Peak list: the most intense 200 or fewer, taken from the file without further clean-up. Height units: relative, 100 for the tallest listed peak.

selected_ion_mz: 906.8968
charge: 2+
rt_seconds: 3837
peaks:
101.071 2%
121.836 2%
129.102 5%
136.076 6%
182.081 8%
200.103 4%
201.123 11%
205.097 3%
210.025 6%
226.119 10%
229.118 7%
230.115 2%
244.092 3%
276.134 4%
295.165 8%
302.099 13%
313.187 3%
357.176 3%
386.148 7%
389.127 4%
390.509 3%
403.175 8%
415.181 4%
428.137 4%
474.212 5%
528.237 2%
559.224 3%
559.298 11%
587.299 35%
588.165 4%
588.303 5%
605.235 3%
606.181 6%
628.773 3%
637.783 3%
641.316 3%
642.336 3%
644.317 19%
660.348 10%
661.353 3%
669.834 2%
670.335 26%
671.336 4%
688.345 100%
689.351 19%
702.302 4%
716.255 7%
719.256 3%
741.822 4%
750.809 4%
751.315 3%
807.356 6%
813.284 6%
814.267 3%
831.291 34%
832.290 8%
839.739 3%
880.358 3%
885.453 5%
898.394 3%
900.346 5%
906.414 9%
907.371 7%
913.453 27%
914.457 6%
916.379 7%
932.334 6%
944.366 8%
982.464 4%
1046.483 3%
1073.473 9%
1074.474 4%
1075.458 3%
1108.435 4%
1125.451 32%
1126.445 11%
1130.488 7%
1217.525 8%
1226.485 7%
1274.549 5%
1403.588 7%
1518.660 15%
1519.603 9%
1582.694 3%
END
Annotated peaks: 182.081 y(1), 295.165 y(2), 900.346 y(8), 1125.451 y(10), 1226.485 y(11), 403.175 b(3), 474.212 b(4), 587.299 b(5), 688.345 b(6), 913.453 b(8), 1073.473 b(9), 1130.488 b(10), 1217.525 b(11), 1274.549 b(12), 637.783 b(12)^2+, 1403.588 b(13), 702.302 b(13)^2+, 1518.660 b(14), 1108.435 y(10)-NH3, 386.148 b(3)-NH3, 670.335 b(6)-H2O, 528.237 b(9)-H2O^2+, 628.773 b(12)-H2O^2+, 750.809 b(14)-H2O^2+, 807.356 b(15)-H2O^2+, 559.298 a(5), 660.348 a(6), 885.453 a(8), 898.394 prec-NH3^2+, 201.123 internal-DL-CO, 226.119 internal-PQ, 229.118 internal-DL, 302.099 internal-GED, 389.127 internal-SGED, 415.181 internal-GEDL, 101.071 immonium Q, 136.076 immonium Y, 588.303 b(5) M+1, 661.353 a(6) M+1, 671.336 b(6)-H2O M+1, 689.351 b(6) M+1, 751.315 b(14)-H2O^2+ M+1, 914.457 b(8) M+1, 1074.474 b(9) M+1, 1126.445 y(10) M+1
Putative peptide: MDRALTPQC[Carbamidomethyl]GSGEDLY
ID confidence: very strong
Mods: carbamidomethylation on C9
Chemical formula: C74H117N21O28S2
Calculated mass: 1811.7818 Da
Intensity explained: 69%
Backbone bonds with an ion: 12 of 15
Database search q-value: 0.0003
Protein: Endonuclease domain-containing 1 protein (ENDOD1, O94919)
Residues: 182-197
Taxon: Homo sapiens

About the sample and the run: The sample was taken from Homo sapiens. The sample: material: prefrontal cortex, sarkosyl-insoluble filament extract; clinical group: FTLD-TDP type C; extract: sarkosyl-insoluble, chymotrypsin digest; fraction: 1. Enzyme used for proteolysis: chymotrypsin. The fragmentation method was HCD, and the measurements were made on Q Exactive Plus.